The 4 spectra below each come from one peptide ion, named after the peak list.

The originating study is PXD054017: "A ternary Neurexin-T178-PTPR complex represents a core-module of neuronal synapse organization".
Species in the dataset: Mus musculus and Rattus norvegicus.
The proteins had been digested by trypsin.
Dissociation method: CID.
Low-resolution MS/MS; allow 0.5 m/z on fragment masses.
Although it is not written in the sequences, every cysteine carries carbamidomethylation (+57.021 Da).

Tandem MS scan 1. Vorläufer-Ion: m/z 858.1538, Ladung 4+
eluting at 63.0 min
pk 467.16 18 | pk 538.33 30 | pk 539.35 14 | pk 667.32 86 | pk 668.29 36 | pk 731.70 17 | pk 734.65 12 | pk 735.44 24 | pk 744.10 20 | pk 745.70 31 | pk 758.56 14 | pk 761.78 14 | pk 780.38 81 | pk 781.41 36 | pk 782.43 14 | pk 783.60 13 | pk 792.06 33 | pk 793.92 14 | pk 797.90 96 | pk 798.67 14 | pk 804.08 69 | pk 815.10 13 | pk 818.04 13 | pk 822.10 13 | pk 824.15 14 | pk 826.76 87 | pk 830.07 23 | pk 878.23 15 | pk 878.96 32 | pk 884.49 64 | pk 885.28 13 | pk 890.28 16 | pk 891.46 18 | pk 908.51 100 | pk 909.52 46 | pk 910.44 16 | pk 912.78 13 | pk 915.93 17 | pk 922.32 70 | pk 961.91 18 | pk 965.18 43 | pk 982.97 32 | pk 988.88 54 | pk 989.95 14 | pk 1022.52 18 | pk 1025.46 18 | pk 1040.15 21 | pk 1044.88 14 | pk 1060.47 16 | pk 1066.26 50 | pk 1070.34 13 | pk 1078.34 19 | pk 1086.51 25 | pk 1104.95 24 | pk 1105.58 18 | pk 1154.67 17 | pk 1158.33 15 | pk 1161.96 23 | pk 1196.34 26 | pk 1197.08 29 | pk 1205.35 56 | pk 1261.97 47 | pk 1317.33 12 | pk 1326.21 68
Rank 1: SM[+15.9949]TQSNTLTKDEDVQRDLENSLQIEAYER
Confidence: 0.99
Theoretical neutral mass: 3428.6002 Da
Protein's organism: Mus musculus
Annotation:
467.16: y3
538.33: y4
539.35: y4+i
667.32: y5
668.29: y5+i
780.38: y6
781.41: y6+i
804.08: b21^3
884.49: b23^3
891.46: y7-17
908.51: y7
909.52: y7+i
965.18: b25^3
1040.15: b18^2
1066.26: y27^3
1161.96: y19^2 or b20^2
1205.35: b21^2
1261.97: b22^2

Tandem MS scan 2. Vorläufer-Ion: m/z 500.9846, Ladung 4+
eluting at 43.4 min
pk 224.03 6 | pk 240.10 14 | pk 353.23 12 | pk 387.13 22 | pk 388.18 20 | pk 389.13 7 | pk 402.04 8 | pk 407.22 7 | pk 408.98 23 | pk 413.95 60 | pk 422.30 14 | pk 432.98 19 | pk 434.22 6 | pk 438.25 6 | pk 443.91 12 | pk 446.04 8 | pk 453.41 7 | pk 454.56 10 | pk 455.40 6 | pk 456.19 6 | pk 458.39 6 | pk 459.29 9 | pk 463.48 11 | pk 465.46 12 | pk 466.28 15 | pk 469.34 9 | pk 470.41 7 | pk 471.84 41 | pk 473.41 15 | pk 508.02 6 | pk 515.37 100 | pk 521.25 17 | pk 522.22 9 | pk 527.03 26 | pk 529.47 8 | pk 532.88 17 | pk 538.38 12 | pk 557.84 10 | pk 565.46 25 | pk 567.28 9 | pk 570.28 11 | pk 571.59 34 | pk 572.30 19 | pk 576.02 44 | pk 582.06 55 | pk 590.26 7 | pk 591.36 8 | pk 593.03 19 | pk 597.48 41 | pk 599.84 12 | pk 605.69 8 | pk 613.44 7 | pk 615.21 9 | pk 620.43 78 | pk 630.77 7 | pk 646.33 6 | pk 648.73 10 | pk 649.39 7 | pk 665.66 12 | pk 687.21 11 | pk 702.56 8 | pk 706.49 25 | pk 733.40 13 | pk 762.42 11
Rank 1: EQFGQDGPISVHCSAGVGR
Confidence: 0.99
Theoretical neutral mass: 1999.9170 Da
Annotation:
240.10: b2-18
387.13: b3-18
413.95: y12^3
459.29: y5
471.84: y9^2
515.37: y10^2
571.59: y11^2
582.06: y17^3
590.26: b5
620.43: y12^2
648.73: y13^2 or b12^2
687.21: b6-18
706.49: y14^2 or y7
762.42: b7

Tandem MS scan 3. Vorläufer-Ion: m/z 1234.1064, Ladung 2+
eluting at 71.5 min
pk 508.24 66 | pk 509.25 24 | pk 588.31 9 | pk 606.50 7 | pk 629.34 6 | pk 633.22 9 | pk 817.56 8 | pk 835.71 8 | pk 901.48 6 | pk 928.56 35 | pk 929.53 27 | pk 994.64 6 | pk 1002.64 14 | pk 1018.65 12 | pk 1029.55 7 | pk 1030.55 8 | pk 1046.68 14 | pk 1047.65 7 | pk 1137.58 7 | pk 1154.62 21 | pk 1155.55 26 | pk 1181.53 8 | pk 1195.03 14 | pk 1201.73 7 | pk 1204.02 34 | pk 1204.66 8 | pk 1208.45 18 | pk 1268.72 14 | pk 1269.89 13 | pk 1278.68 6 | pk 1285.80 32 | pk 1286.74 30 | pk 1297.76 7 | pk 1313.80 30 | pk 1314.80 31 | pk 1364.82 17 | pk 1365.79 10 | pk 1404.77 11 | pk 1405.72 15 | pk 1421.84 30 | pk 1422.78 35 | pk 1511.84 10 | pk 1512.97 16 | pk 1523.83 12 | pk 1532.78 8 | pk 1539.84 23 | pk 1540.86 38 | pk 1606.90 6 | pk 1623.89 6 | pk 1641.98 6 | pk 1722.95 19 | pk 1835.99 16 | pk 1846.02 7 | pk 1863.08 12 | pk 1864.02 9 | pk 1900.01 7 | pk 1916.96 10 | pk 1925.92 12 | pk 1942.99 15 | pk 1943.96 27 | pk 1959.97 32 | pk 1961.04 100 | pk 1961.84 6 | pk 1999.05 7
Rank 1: RQNAYIATQGPLPETFGDFWR
Confidence: 0.90
Theoretical neutral mass: 2466.2080 Da
Annotation:
508.24: y3
509.25: y3+i
606.50: y4-17
633.22: b5
817.56: b7
901.48: b8-17
928.56: y7
929.53: y7+i
1018.65: a9
1029.55: b9-17
1046.68: b9
1047.65: b9+i
1137.58: y9-17
1154.62: y9
1313.80: b12
1314.80: b12+i
1364.82: y11
1365.79: y11+i
1404.77: y12-17
1421.84: y12
1511.84: a14
1532.78: y13-17
1539.84: b14
1623.89: b15-17
1942.99: b18-17
1959.97: b18

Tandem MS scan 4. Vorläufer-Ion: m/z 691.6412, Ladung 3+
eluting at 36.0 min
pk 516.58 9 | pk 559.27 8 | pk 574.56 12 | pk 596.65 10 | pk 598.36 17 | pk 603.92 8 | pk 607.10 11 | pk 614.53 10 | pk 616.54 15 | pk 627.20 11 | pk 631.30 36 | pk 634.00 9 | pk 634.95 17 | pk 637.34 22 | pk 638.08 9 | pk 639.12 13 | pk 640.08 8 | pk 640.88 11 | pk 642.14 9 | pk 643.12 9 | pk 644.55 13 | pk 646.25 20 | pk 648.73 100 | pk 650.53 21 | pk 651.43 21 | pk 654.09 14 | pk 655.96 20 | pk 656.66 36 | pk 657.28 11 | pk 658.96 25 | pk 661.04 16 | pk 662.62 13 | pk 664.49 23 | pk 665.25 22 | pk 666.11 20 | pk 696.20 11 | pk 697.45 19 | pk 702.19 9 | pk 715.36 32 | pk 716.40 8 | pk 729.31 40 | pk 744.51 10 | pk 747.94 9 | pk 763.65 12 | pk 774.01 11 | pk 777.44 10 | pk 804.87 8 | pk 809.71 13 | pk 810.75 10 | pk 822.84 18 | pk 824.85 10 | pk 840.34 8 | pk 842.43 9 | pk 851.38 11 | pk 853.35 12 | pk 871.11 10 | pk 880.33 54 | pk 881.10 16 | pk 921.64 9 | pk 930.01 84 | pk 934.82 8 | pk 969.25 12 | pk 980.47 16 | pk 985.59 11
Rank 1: AADGTTVVPPEEEEEEEGGK
Confidence: 0.90
Theoretical neutral mass: 2071.9070 Da
Protein's organism: Mus musculus
Annotation:
616.54: b7
631.30: y11^2
648.73: y6 or b13^2
715.36: b8
716.40: b8+i
729.31: y13^2
777.44: y7
880.33: y16^2